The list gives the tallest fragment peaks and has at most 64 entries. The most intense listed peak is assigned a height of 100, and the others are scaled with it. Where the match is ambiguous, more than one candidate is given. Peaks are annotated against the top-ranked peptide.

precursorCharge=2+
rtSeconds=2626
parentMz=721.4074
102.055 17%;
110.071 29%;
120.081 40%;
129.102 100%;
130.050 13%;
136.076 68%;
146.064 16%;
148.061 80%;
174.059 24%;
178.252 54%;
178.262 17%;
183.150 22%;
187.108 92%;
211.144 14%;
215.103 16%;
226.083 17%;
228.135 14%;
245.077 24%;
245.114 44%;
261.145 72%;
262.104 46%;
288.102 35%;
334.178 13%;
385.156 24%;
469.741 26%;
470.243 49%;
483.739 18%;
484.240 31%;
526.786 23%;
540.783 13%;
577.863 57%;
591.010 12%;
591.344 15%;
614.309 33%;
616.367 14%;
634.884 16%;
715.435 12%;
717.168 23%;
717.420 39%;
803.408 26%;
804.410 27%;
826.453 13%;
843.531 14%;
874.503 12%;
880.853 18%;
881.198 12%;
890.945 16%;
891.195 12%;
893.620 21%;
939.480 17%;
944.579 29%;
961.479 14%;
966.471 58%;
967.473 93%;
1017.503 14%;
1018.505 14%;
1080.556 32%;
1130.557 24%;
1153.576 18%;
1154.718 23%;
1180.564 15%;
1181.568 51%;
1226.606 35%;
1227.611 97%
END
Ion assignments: Imm-E = 102.055, y1-H2O = 130.050, a1 = 146.064, y1 = 148.061, b1 = 174.059, y2-NH3 = 245.077, y2 = 262.104, b2 = 288.102, b3 = 385.156, y10^2+ = 577.863, y5 = 616.367, y11^2+ = 634.884, y6 = 715.435, b7 = 826.453, y7 = 843.531, y8 = 944.579, y10 = 1154.718
Sequence: [+42.0106]-MNPLTKVKLINE
How sure: 0.99
Formula: C64H112N16O19S | Calculated monoisotopic mass: 1440.8010 Da | Error: -0.5 ppm | Intensity explained: 23% | Protein: RNA-binding motif protein, X-linked 2 (RBMX2, Q9Y388) | Location: 1-12 | Taxon: Homo sapiens | Neutral mass: 1440.800 Da | Residues whose order the peaks leave open: K8-I10

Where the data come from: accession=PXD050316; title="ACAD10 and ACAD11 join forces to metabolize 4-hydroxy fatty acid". The material is from Homo sapiens. Sample conditions: material: cell lysate affinity pull-down; extract: anti-HA pull-down. Proteins were subjected to digestion with Glu-C. Peptides were fragmented with HCD and the spectra were recorded on Orbitrap Fusion Lumos.